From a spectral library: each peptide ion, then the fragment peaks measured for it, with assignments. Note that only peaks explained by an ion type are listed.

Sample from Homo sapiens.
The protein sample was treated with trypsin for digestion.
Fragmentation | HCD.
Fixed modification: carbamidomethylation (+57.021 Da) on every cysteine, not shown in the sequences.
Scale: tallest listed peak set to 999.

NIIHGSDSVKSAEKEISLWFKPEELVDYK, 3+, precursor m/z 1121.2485
1566.796: 77 y12
1526.767: 200 b27^2+
1511.266: 386 y26^2+
1453.737: 335 y11
1442.732: 418 y25^2+
1338.643: 82 b13
1267.655: 350 y10
1185.610: 99 b21^2+
1115.575: 526 prec-17^3+
1115.229: 163 prec-18^3+
1113.049: 150 b20-17^2+
1048.039: 201 b19^2+
992.493: 886 y8
974.482: 160 y8-18
955.002: 226 b18^2+
945.988: 156 b18-18^2+
905.437: 187 b9-18
898.462: 77 b17^2+
854.940: 188 b16^2+
798.399: 81 b15^2+
737.352: 168 b7
683.323: 89 int PEELVD
637.353: 80 y5
622.324: 78 b6
478.276: 421 b4
425.200: 363 y3
341.218: 330 b3
310.175: 999 y2
251.148: 83 int IH
228.134: 917 b2
200.139: 882 a2
147.112: 170 y1
136.075: 219 immonium Y
129.102: 496 y1-18
120.081: 99 immonium F
110.071: 641 immonium H
Reliability: 0.99